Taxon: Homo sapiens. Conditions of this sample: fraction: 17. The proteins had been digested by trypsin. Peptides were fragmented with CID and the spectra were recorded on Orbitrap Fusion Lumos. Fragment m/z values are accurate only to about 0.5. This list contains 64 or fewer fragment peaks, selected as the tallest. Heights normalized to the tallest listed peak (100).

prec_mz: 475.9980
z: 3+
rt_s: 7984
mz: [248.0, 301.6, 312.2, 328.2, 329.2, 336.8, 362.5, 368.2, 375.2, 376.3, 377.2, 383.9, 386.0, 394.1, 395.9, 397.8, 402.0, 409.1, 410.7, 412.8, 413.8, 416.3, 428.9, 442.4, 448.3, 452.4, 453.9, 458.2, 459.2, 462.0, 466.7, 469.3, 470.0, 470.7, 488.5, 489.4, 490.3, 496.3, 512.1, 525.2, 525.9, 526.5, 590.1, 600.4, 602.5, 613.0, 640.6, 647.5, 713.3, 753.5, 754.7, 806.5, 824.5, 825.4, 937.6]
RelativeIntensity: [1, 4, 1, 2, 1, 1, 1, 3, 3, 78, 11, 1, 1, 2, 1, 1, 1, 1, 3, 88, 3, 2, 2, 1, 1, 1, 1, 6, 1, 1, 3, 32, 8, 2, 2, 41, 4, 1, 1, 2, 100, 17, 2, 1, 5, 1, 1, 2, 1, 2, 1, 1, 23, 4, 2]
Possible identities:
1. [+229.1629]-VIPTLALLK[+229.1629]: 0.99
Modified residues: a TMT 6/10/11-plex tag on the N-terminus and a TMT 6/10/11-plex tag on K9 | Molecular formula: C63[13C]8H126N12[15N]2O15 | Cleavages seen: 3 of 8 | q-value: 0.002 | Organism: Homo sapiens | Measured neutral mass: 1424.972 Da | Stretches of unproven order: V1-A6
Fragment matches: 368.2 (b5-18(2+)), 376.3 (y1), 412.8 (b6(2+)), 469.3 (b7(2+)), 489.4 (y2), 490.3 (y2 M+1), 525.9 (b8(2+)), 602.5 (y3), 824.5 (b6), 825.4 (b6 M+1), 937.6 (b7)